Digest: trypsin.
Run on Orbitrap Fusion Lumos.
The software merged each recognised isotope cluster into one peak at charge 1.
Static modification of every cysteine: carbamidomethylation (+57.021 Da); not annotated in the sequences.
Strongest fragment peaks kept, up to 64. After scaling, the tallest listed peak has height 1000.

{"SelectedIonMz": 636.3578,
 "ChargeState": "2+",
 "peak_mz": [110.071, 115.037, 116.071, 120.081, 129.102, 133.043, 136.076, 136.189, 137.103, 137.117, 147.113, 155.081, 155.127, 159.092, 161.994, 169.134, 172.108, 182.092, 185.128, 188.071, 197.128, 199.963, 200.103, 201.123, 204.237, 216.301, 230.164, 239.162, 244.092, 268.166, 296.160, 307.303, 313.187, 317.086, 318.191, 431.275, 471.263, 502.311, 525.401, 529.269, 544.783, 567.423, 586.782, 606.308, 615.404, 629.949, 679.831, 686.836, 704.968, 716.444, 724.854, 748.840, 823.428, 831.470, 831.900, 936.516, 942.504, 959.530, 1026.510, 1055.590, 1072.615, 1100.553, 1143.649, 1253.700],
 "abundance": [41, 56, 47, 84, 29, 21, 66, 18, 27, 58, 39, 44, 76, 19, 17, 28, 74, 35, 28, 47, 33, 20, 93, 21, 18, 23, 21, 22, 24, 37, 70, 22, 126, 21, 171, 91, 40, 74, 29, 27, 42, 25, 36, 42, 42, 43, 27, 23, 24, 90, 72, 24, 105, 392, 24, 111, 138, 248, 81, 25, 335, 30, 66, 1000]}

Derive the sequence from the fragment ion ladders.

Since the precursor at m/z 636.3578 has charge 2+, its neutral mass is 1270.701 Da.

For the y series, read from the C-terminus and start from water plus a proton (19.018):
y1 155.127: +136.109 = K(+8.01)
y2 318.191: +163.064 = Y
y3 431.275: +113.084 = L/I
y4 502.311: +71.036 = A
y6 716.444: +214.133 = a gap that may be L/I + T (this step gives no order)
y7 831.470: +115.026 = D
y8 959.530: +128.060 = Q
y9 1072.615: +113.085 = L/I
y10 1143.649: +71.034 = A
Beyond the last y ion, up to the whole peptide (MH+): 128.06 = Q

With a proton (1.007) as the starting point, the b ladder from the N-terminus reads:
b2 200.103: +199.096 = a gap that may be A + Q (this step gives no order)
b3 313.187: +113.084 = L/I

So far the sequence reads QALQD<214.133>ALYK(+8.01), with masses in place of the unread parts. Read L as L or I.

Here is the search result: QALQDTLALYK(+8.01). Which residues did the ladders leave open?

214.133 = TL (calculated 214.132)
Peptide mass: 1270.701 Da (calculated).

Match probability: 0.99
Fragment ions: 136.08 [imm Y], 137.12 [y1-H2O], 155.13 [y1], 172.11 [a2], 182.09 [b2-H2O], 185.13 [int(AL)], 200.10 [b2], 244.09 [int(QD)], 296.16 [b3-NH3], 313.19 [b3], 318.19 [y2], 431.28 [y3], 471.26 [y8-H2O^2+], 502.31 [y4], 716.44 [y6], 823.43 [b8-H2O], 831.47 [y7], 936.52 [b9-H2O], 942.50 [y8-NH3], 959.53 [y8], 1055.59 [y9-NH3], 1072.62 [y9], 1143.65 [y10]